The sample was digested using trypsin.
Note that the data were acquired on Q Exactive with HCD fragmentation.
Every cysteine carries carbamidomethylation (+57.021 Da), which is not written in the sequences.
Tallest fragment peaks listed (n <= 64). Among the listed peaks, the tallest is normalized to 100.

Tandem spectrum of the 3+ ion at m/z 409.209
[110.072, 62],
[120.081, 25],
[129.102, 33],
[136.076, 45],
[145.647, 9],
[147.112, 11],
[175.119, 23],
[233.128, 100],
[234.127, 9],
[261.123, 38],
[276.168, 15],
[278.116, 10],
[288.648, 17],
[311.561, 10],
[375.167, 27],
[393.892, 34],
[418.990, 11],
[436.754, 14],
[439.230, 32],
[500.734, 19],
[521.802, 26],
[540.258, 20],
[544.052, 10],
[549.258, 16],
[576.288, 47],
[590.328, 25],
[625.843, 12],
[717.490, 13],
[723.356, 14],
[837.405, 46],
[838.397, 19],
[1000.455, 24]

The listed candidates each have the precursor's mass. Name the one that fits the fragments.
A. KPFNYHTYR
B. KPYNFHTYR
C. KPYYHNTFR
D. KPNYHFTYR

Candidate B. b and y ions that find a matching peak: 7 for A, 9 for B, 5 for C and 6 for D.

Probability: 0.99
Marked peaks: 110.072 = H immonium, 120.081 = F immonium, 136.076 = Y immonium, 175.119 = y1, 233.128 = internal PY-CO, 261.123 = internal PY, 288.648 = y4++, 375.167 = internal PYN, 439.230 = y3, 500.734 = y7++, 540.258 = y8-H2O++, 549.258 = y8++, 576.288 = y4, 723.356 = y5, 837.405 = y6, 1000.455 = y7